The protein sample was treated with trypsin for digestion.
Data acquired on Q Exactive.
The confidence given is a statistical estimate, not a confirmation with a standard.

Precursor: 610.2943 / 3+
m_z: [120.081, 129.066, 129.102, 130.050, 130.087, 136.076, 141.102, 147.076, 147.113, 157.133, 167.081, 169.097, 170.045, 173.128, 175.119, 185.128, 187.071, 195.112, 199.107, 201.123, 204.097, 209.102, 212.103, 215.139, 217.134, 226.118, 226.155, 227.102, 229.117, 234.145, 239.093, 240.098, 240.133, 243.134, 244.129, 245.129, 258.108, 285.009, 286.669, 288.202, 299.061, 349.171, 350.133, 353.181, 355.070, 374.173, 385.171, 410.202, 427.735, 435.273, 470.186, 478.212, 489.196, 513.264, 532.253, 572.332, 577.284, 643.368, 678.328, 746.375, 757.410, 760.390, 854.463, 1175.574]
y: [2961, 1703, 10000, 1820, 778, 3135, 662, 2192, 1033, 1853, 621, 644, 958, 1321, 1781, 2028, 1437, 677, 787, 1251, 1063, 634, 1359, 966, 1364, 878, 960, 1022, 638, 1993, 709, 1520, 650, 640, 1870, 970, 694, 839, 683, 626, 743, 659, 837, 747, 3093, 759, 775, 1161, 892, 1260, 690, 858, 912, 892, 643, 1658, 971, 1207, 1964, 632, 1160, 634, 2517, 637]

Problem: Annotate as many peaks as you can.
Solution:
- 120.08: imm F
- 175.12: y1
- 226.12: b2-H2O
- 227.10: b2-NH3
- 244.13: b2
- 286.67: y4(2+)
- 288.20: y2
- 374.17: PFE internal
- 427.74: y7(2+)
- 435.27: y3
- 470.19: b4-NH3
- 489.20: PFED internal
- 572.33: y4
- 643.37: y5
- 757.41: y6
- 854.46: y7

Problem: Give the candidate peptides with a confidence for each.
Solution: KDDQPFEDPNAHFIR
Chance of being right: 0.99
Lower-ranked matches: n/a